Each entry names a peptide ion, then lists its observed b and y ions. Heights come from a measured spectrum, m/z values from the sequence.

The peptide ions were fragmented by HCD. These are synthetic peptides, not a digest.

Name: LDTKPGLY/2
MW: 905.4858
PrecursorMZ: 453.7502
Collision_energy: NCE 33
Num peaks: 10
182.081 24 y1+
229.118 17 b2+
295.165 9 y2+
352.187 3 y3+
449.239 100 y4+
577.334 10 y5+
612.335 6 b6+
678.382 23 y6+
725.419 3 b7+
793.409 25 y7+

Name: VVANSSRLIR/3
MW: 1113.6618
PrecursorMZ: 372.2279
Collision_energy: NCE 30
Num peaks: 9
175.119 20 y1+
199.144 4 b2+
279.198 3 y4++
288.203 4 y2+
366.230 2 y6++
401.287 2 y3+
423.251 6 y7++
458.770 100 y8++
508.304 50 y9++

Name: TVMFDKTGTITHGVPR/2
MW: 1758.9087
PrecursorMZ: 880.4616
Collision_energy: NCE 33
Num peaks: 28
175.119 23 y1+
201.123 69 b2+
272.172 33 y2+
332.164 26 b3+
371.240 5 y3+
428.262 21 y4+
479.232 6 b4+
519.788 5 y10++
565.320 19 y5+
583.836 26 y11++
594.259 6 b5+
641.349 14 y12++
666.368 25 y6+
695.345 3 b13++
714.883 22 y13++
779.452 14 y7+
780.404 42 y14++
823.402 15 b7+
829.938 4 y15++
937.521 67 y9+
1038.569 100 y10+
1166.664 37 y11+
1281.691 36 y12+
1332.662 12 b12+
1389.683 5 b13+
1428.759 23 y13+
1488.752 8 b14+
1559.800 14 y14+

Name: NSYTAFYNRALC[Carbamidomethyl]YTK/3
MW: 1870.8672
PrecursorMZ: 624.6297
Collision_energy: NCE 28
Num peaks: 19
147.113 6 y1+
202.082 20 b2+
248.160 7 y2+
365.146 10 b3+
411.224 3 y3+
466.193 2 b4+
513.263 3 y8++
571.254 6 y4+
594.795 15 y9++
668.329 33 y10++
684.339 2 y5+
703.848 49 y11++
754.372 100 y12++
755.376 24 y6+
835.903 76 y13++
879.419 22 y14++
1025.520 2 y8+
1188.583 3 y9+
1335.651 2 y10+

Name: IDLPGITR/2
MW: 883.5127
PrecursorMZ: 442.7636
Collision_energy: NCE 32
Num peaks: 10
175.119 5 y1+
229.118 30 b2+
272.166 29 y5++
276.167 2 y2+
328.708 3 y6++
389.251 2 y3+
446.272 18 y4+
543.325 100 y5+
656.409 24 y6+
771.436 24 y7+

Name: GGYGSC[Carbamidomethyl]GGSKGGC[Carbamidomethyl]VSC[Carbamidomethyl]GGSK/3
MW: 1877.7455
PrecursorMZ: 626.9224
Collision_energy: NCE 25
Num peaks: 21
278.114 8 b3+
335.135 5 b4+
348.188 1 y4+
422.167 4 b5+
427.678 1 y8++
508.218 2 y5+
548.747 2 y11++
582.198 2 b6+
592.263 2 y12++
595.250 10 y6+
620.774 8 y13++
642.758 1 b14++
649.285 40 y14++
694.319 4 y7+
729.300 45 y15++
772.816 38 y16++
801.327 100 y17++
854.349 1 y8+
882.859 9 y18++
911.368 2 b10+
968.389 4 b11+

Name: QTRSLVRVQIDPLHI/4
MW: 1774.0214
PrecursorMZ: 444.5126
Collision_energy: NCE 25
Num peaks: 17
132.102 33 y1+
240.152 33 y4++
269.161 59 y2+
356.881 7 b9+++
382.245 7 y3+
432.918 7 b11+++
470.788 19 b8++
479.298 100 y4+
534.817 93 b9++
545.822 7 y9++
549.662 22 y14+++
591.359 7 b10++
594.325 22 y5+
595.356 22 y10++
648.873 26 b11++
697.399 7 b12++
753.941 7 b13++

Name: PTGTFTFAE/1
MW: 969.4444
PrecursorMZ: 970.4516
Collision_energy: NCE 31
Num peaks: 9
199.108 54 b2+
219.098 12 y2+
256.129 41 b3+
357.177 100 b4+
366.166 19 y3+
504.245 48 b5+
605.293 46 b6+
752.361 27 b7+
823.398 17 b8+

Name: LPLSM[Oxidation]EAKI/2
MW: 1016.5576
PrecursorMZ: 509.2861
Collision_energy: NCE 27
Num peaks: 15
132.102 3 y1+
211.144 12 b2+
260.197 4 y2+
324.228 2 b3+
331.234 4 y3+
404.218 2 y7++
443.739 6 b8++
452.744 100 y8++
607.312 2 y5+
687.338 3 b6+
694.344 14 y6+
758.375 7 b7+
807.428 16 y7+
886.470 2 b8+
904.481 14 y8+

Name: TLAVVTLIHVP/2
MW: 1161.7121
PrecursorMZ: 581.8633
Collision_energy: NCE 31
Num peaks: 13
116.071 11 y1+
215.139 100 y2+
286.176 81 b3+
352.198 20 y3+
385.245 21 b4+
389.745 4 y7++
465.282 21 y4+
484.313 6 b5+
679.414 16 y6+
778.482 18 y7+
877.551 8 y8+
948.588 19 y9+
1047.656 4 b10+